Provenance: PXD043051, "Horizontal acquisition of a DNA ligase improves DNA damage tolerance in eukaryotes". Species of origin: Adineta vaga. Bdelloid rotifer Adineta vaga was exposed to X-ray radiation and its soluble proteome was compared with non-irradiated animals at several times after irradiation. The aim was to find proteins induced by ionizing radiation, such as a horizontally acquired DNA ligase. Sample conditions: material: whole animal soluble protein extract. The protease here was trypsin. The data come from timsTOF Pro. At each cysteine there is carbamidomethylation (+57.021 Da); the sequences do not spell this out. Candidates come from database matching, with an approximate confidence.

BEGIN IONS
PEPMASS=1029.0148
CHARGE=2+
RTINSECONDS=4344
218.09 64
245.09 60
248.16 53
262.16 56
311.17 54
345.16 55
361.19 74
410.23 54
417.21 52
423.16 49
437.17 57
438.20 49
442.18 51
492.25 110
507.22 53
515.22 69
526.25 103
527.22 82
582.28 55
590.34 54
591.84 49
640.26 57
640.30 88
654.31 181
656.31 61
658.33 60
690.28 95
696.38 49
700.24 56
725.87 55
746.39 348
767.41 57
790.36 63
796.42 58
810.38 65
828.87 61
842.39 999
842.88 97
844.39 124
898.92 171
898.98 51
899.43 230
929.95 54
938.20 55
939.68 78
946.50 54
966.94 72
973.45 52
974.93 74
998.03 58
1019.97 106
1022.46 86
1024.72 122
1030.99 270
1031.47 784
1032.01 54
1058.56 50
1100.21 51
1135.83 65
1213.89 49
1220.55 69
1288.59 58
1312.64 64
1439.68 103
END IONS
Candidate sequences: {"FLLPM(ox)QPSCSLIQYDTK": "99%"}
Calculated monoisotopic mass: 2056.0009 Da
Precursor mass error: +6.9 ppm
Intensity explained: 31%
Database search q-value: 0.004
Precursor neutral mass: 2056.015 Da
Order not fixed by the main ion series: F1-L2, P4-M5, P7-L11, Y14-D15, T16-K17
Identified fragments:
ion	m/z
y(2)	248.16
y(4)	526.25
y(5)	654.31
y(11)^2	656.31
b(6)	746.39
y(6)	767.41
y(14)^2	842.39
y(15)^2	898.92
y(12)	1439.68